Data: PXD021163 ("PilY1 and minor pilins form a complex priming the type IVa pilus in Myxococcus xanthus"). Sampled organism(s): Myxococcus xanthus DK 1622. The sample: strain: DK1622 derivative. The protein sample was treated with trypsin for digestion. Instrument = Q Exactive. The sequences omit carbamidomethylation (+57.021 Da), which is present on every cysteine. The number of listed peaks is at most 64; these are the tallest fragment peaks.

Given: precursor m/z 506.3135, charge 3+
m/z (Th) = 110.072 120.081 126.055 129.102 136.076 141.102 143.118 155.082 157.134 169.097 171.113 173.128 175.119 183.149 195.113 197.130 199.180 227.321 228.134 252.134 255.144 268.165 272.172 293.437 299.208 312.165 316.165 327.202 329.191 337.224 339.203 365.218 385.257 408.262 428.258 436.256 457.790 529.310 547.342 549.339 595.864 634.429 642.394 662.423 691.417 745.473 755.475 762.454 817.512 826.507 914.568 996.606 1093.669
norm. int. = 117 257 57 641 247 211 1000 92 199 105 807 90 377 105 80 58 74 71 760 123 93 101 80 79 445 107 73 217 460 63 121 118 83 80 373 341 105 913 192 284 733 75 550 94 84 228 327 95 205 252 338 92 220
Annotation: y1 175.119; y2 272.172; y3 329.191; y4 428.258; y5 529.310; y6 642.394; y7 755.475; y8 826.507; y10 996.606; y11 1093.669; y11 2+ 547.342; y12 2+ 595.864; b2 171.113; b3 228.134; b4 327.202; b8 691.417; b9 762.454; y2-NH3 255.144; y3-NH3 312.165; a2 143.118; a4 299.208; internal-PG 155.082; internal-PP 195.113; internal-VP 197.130; internal-PPG 252.134; internal-PGL 268.165; internal-PGLA 339.203; internal-PPGL 365.218; internal-PPGLA 436.256; internal-PPGLAL 549.339
Candidate peptides:
  AVGVPPGLALLTVGPR, probability 99%
PTMs: none
Formula: C70H121N19O18
Calculated monoisotopic mass: 1515.9137 Da
Error: +3.3 ppm
Share of listed intensity explained: 73%
Cleavages seen: 13 of 15
Source protein: Aminotransferase, class V (MXAN_0256, Q1DFN6)
Position in protein: 190-205
Measured neutral mass: 1515.919 Da
Stretches of unproven order: A1-V2, G7-L8